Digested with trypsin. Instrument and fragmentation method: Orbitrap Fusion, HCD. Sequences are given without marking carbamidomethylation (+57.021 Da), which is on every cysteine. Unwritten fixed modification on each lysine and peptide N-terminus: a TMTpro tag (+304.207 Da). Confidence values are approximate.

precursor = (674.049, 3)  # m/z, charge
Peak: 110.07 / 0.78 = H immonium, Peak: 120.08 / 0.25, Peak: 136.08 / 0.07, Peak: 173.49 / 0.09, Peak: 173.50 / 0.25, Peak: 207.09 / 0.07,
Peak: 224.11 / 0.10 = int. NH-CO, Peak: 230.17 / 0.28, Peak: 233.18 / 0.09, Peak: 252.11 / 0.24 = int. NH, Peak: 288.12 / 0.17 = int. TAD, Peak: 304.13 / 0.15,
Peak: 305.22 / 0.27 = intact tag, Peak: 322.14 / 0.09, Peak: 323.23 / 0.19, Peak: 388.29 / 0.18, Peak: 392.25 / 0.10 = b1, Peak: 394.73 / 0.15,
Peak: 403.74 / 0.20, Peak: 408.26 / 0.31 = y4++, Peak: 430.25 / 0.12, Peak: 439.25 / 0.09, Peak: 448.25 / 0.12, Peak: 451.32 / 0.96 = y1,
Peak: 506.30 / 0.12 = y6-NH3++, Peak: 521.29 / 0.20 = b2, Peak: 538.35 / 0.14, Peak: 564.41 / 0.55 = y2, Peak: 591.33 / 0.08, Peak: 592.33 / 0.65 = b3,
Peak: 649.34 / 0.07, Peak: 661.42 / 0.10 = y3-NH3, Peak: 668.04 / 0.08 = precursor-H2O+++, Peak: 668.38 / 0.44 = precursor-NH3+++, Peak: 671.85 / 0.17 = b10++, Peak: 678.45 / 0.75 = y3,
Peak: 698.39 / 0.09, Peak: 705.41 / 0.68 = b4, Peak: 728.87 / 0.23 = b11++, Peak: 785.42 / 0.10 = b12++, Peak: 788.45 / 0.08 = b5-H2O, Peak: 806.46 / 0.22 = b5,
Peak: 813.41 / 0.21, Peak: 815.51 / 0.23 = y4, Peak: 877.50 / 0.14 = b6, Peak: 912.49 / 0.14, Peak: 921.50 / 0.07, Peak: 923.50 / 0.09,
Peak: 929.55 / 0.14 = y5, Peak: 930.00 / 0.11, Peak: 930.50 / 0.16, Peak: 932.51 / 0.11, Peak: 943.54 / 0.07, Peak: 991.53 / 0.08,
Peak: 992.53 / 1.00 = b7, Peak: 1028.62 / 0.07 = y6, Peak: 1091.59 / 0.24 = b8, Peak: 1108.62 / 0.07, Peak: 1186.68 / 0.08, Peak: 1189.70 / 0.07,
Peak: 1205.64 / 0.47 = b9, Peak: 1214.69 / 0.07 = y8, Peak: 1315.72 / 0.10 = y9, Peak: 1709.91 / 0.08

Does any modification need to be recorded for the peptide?
No modification to report.

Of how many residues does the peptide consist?
13 amino acid residues.

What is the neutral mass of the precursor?
The expression (m/z − 1.00728) × 3 evaluates to 2019.125 Da.

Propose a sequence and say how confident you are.
1. SEAITADVNHNLK (99%)

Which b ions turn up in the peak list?
b1, b2, b3, b4, b5, b6, b7, b8, b9, b10, b11 and b12.

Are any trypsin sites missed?
There are none.

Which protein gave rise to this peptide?
UDP-N-acetylhexosamine pyrophosphorylase (Uap1, Q91YN5), residues 460 to 472.